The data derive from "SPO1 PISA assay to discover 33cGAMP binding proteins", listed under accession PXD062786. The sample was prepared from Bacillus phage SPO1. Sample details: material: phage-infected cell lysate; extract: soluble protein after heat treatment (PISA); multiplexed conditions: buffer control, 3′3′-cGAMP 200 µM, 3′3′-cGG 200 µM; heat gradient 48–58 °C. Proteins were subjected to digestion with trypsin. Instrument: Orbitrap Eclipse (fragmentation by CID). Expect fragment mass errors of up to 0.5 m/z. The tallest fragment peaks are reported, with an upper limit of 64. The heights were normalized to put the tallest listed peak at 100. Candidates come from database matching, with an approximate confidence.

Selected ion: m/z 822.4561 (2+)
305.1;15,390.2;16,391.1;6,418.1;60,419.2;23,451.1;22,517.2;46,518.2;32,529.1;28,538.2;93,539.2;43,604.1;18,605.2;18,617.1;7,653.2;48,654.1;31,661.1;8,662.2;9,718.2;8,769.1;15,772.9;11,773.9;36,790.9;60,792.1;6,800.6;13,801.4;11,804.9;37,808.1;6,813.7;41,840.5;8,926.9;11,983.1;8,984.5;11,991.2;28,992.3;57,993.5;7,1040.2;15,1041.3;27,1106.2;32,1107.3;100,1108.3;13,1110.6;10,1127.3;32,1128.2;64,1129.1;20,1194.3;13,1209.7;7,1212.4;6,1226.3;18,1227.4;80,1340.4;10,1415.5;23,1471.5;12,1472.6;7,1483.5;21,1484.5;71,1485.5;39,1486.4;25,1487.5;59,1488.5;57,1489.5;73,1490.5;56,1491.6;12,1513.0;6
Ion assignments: 451.1 (y1 +K(+304.21)), 538.2 (y2 +S), 653.2 (y3 +D), 983.1 (y7), 1040.2 (y8 +G), 1127.3 (y9 +S), 1226.3 (y10 +V), 418.1 (b1 +(+304.21)-L), 517.2 (b2 +V), 604.1 (b3 +S), 661.1 (b4 +G), 718.2 (b5 +G), 991.2 (b8 +TGD), 1106.2 (b9 +D), 808.1 (y5-17), 390.2 (a1), 813.7 (p-18^2), 419.2 (b1 M+1), 539.2 (y2 M+1)
Best candidate: (+304.21)-LVSGGTGDDSK(+304.21)
Match confidence: confident, 99%
Could also be: none
Modifications: a TMTpro tag on the N-terminus and a TMTpro tag on K11 | Calculated monoisotopic mass: 1642.9023 Da | Precursor error: -2.8 ppm | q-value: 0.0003 | Stretches of unproven order: T6-D8